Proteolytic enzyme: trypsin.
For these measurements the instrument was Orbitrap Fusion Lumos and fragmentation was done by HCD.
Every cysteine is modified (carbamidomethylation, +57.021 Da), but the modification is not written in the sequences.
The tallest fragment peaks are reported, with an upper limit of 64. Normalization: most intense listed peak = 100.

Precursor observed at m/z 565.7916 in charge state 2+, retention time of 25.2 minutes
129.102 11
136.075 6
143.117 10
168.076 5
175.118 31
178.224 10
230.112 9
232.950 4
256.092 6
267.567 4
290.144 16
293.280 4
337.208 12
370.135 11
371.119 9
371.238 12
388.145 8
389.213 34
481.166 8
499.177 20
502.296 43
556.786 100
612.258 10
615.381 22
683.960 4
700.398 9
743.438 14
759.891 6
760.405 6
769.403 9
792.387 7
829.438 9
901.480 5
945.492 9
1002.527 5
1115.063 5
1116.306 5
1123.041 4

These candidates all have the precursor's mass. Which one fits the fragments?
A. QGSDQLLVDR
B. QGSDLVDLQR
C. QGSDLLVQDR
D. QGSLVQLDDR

Best fit: A
How many b and y ions does each candidate match? 8 for A, 5 for B, 6 for C and 4 for D.

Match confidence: 0.99
Peak annotations:
b2-H2O	168.076
y1	175.118
b3-NH3	256.092
y2	290.144
b4-H2O	370.135
b4-NH3	371.119
b4	388.145
y3	389.213
b5-NH3	499.177
y4	502.296
p-H2O²⁺	556.786
b6-NH3	612.258
y5	615.381
y6	743.438
y8	945.492